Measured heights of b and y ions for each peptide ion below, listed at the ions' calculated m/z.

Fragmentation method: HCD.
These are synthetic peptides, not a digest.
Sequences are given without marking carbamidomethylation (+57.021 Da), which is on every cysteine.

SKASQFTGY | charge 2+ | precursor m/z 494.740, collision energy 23
182.081	0.71 [y1],
216.134	0.31 [b2],
239.103	1.00 [y2],
287.171	0.08 [b3],
340.150	0.36 [y3],
374.203	0.13 [b4],
375.693	0.07 [b7++],
404.203	0.07 [b8++],
487.219	0.31 [y4],
502.262	0.25 [b5],
615.277	0.12 [y5],
649.330	0.39 [b6],
702.309	0.05 [y6],
750.378	0.85 [b7],
773.346	0.21 [y7],
807.400	0.65 [b8]

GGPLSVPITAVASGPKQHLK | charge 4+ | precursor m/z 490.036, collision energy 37
115.050	0.06 [b2],
147.113	0.31 [y1],
212.103	0.26 [b3],
260.197	0.25 [y2],
325.187	0.10 [b4],
375.735	0.04 [y6++],
397.256	0.41 [y3],
404.245	0.13 [y7++],
412.219	0.17 [b5],
447.761	0.28 [y8++],
482.952	0.12 [y14+++],
483.280	0.64 [y9++],
511.287	0.27 [b6],
525.314	0.08 [y4],
532.814	0.57 [y10++],
568.333	0.47 [y11++],
608.340	0.06 [b7],
618.857	1.00 [y12++],
653.409	0.03 [y5],
675.399	0.13 [y13++],
721.424	0.03 [b8],
723.925	0.08 [y14++],
750.462	0.21 [y6],
807.484	0.34 [y7],
894.516	0.51 [y8],
965.553	0.62 [y9],
1064.621	0.17 [y10],
1135.658	0.06 [y11],
1236.706	0.05 [y12]

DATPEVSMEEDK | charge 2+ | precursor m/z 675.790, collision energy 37
147.113	0.30 [y1],
187.071	1.00 [b2],
262.140	0.51 [y2],
288.119	0.21 [b3],
385.172	0.18 [b4],
391.182	0.22 [y3],
520.225	0.41 [y4],
532.234	0.29 [y9++],
651.265	0.22 [y5],
738.297	0.90 [y6],
837.366	0.74 [y7],
966.408	0.54 [y8],
1063.461	0.81 [y9]

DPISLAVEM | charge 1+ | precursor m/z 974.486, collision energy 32
213.087	0.17 [b2],
326.171	0.21 [b3],
413.203	0.34 [b4],
526.287	0.29 [b5],
597.324	1.00 [b6],
696.393	0.20 [b7]